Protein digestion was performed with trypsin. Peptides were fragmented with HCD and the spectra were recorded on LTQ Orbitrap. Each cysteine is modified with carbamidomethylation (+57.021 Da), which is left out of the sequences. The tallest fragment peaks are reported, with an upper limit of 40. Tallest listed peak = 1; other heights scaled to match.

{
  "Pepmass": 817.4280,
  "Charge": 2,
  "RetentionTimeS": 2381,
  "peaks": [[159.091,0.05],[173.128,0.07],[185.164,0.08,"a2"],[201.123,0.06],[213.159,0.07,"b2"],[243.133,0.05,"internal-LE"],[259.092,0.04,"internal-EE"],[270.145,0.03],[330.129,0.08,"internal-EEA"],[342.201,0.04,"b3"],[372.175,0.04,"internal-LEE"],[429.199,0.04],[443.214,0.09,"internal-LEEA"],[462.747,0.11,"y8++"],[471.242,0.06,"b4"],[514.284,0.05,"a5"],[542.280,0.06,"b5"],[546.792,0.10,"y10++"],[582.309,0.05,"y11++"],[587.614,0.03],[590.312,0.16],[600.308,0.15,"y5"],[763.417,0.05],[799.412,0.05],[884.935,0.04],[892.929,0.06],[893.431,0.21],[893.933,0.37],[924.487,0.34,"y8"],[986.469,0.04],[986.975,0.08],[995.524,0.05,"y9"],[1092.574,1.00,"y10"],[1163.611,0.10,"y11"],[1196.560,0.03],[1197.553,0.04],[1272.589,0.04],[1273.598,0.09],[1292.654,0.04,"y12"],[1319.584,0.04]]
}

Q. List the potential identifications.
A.
#1 VLEEAPAPNLPEQAR: confident

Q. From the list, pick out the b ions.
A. b2, b3, b4 and b5.

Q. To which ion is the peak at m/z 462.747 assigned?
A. The identity of the m/z 462.747 peak is y8++: the last 8 residues (PNLPEQAR), charge 2+.

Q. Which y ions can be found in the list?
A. y5, y8, y9, y10, y11 and y12.